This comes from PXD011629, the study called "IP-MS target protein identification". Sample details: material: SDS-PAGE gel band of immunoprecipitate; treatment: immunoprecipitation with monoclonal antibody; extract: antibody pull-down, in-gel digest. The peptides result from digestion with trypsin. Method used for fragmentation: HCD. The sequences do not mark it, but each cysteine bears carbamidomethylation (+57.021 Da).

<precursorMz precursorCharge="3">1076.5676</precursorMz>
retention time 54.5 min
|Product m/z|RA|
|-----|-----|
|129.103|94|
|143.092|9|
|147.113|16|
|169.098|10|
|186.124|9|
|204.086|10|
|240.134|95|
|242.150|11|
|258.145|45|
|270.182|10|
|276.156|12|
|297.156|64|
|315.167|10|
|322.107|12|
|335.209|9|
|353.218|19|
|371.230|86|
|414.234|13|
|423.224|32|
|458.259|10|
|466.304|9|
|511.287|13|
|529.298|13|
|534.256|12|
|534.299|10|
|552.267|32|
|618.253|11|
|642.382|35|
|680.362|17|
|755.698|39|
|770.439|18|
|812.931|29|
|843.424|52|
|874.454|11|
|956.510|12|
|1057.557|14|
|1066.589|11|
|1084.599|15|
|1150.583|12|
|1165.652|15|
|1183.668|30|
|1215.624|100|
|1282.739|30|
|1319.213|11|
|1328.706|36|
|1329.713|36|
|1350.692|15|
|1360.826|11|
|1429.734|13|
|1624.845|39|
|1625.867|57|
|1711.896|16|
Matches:
1) EKISALQSAGVVVSM(ox)SPAQLGTTIYKEFEK	almost certain
Modifications: oxidation on M15
Monoisotopic mass: 3226.6795 Da
Precursor mass error: +0.4 ppm
Backbone bonds with an ion: 21 of 29
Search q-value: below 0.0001
Protein match: Succinate--CoA ligase [ADP/GDP-forming] subunit alpha, mitochondrial (SUCLG1, P53597)
Location: 313-342
Organism: Homo sapiens
Neutral mass: 3226.681 Da
Residues whose order the peaks leave open: E1-K2, S8-V11, S14-M15, P17-Q19, G21-T22
Peak annotations: y1-H2O (129.10) | y1 (147.11) | int PA (169.10) | b2-H2O (240.13) | int LQ (242.15) | b2 (258.15) | y2 (276.16) | int PAQ (297.16) | int SAGV (315.17) | int SM(ox)S (322.11) | b3-H2O (353.22) | b3 (371.23) | y3 (423.22) | b4 (458.26) | b5-H2O (511.29) | b5 (529.30) | y4-H2O (534.26) | y4 (552.27) | b6 (642.38) | y5 (680.36) | b7 (770.44) | y14++ (812.93) | y6 (843.42) | y7 (956.51) | y8 (1057.56) | b11-H2O (1066.59) | b11 (1084.60) | b12-H2O (1165.65) | b12 (1183.67) | y10 (1215.62) | b13 (1282.74) | y11 (1328.71) | b26-H2O++ (1329.71) | y14 (1624.85) | y15 (1711.90)